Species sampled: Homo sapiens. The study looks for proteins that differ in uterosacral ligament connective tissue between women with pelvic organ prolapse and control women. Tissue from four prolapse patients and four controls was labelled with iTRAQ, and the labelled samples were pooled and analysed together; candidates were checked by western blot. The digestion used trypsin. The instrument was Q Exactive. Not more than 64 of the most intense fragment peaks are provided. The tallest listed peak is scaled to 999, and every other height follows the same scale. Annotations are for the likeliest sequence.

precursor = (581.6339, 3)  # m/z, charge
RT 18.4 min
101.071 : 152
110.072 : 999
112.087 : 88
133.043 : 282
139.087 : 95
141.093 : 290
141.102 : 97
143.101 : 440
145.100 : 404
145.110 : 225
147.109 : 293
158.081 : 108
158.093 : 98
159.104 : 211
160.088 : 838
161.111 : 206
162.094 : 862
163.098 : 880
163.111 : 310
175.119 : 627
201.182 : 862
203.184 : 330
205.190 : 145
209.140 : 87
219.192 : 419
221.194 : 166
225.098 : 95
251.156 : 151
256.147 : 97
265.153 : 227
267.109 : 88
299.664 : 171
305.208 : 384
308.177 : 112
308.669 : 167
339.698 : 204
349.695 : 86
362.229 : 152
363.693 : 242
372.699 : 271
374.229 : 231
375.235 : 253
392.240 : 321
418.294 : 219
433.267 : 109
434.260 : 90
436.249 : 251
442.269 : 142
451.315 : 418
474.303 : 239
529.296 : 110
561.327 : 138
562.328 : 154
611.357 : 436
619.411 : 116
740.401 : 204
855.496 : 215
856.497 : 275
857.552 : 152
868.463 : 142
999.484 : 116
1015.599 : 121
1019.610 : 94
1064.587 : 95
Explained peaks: y(1) at 175.119; y(3) at 375.235; y(4) at 474.303; y(5) at 611.357; y(6) at 740.401; y(7) at 868.463; y(8) at 999.484; b(1) at 392.240; b(2) at 529.296; b(2)++ at 265.153; b(3)++ at 308.669; b(4)++ at 372.699; y(1)-NH3 at 158.093; b(2)-H2O++ at 256.147; b(3)-H2O++ at 299.664; b(4)-H2O++ at 363.693; imm Q at 101.071; imm H at 110.072; imm R-NH3 at 112.087; cleaved tag at 305.208
Proposed sequence: (itraq8)-SHSQMQEHVSLR
Certainty: firm
PTMs: an iTRAQ 8-plex tag on the N-terminus; Monoisotopic mass: 1741.8837 Da; Precursor mass error: -2.2 ppm; Share of listed intensity explained: 32%; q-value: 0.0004; From protein: Collagen alpha-1(VI) chain (COL6A1, P12109); Residues: 666-677; Order not shown by the fragments: S10-L11